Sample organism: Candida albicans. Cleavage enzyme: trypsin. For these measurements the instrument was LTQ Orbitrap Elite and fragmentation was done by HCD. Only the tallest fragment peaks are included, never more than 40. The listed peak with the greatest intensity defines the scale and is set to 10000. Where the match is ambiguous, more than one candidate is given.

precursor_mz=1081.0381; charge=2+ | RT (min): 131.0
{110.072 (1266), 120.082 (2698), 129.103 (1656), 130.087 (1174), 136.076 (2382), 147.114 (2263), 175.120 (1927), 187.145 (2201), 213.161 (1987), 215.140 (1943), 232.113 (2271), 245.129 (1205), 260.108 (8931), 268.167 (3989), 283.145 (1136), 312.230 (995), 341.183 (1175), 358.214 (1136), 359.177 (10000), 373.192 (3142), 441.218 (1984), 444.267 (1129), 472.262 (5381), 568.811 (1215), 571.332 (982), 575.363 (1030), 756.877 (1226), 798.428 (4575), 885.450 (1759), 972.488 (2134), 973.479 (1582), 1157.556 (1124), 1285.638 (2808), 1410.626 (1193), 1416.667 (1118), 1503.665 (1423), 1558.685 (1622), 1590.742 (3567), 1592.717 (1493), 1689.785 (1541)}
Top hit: VC[Carbamidomethyl]VLVSSMGANASSPFLYMK
Probability correct: 0.99
Molecular formula: C95H153N23O28S3
Theoretical neutral mass: 2160.0418 Da
Error: +9.2 ppm
Bond coverage: 12 of 19
Protein match: Protein FMP52, mitochondrial (FMP52, Q5AP65)
Location: 110-129
Peaks accounted for:
ion	m/z
y1	147.114
y3	441.218
y6	798.428
y7	885.450
y8	972.488
y10	1157.556
y12	1285.638
y13	1416.667
y15	1590.742
y16	1689.785
b2	260.108
b3	359.177
b4	472.262
b5	571.332
y1-H2O	129.103
y1-NH3	130.087
a2	232.113
a4	444.267
VL internal	213.161
PF internal	245.129
VLV internal	312.230
PFL internal	358.214
C[Carbamidomethyl]VL internal	373.192
imm. F	120.082
imm. Y	136.076